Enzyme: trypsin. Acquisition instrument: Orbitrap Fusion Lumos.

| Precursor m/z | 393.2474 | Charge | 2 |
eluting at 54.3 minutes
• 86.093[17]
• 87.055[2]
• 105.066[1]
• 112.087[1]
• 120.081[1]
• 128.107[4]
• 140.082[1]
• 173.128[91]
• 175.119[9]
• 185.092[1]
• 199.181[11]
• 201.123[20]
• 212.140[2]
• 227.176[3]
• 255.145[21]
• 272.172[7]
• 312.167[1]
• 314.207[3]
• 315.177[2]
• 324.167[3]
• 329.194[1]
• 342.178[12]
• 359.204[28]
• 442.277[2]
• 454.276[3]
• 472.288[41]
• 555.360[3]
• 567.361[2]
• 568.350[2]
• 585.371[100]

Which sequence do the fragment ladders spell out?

Converting the precursor at m/z 393.2474 (2+) to neutral mass gives 784.480 Da.

Take water plus a proton (19.018) as the start and read the y series from the C-terminus:
y1 175.119: +156.101 = R
y2 272.172: +97.053 = P
y3 359.204: +87.032 = S
y4 472.288: +113.084 = L/I
y5 585.371: +113.083 = L/I
Intact peptide (MH+) less the final y ion: 200.12 = possibly L/I + S, or T + V (order not shown)

b series, read from the N-terminus, starting from a proton (1.007):
b2 201.123: +200.116 = possibly L/I + S, or T + V (order not shown)
b3 314.207: +113.084 = L/I

These steps get as far as {200.116}LLSPR, leaving the gaps open. Mass does not tell L from I, so L stands for either.

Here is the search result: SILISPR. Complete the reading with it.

200.116 Da is SI, whose residues add up to 200.116.
Whole peptide: calculated 784.481 Da, measured 784.480.

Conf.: 0.98
Peak identities: 112.09 imm. R-NH3, 173.13 a2, 175.12 y1, 185.09 SP internal, 199.18 IL-CO internal, 201.12 b2, 227.18 IL internal, 255.15 y2-NH3, 272.17 y2, 314.21 b3, 342.18 y3-NH3, 359.20 y3, 454.28 y4-H2O, 472.29 y4, 567.36 y5-H2O, 568.35 y5-NH3, 585.37 y5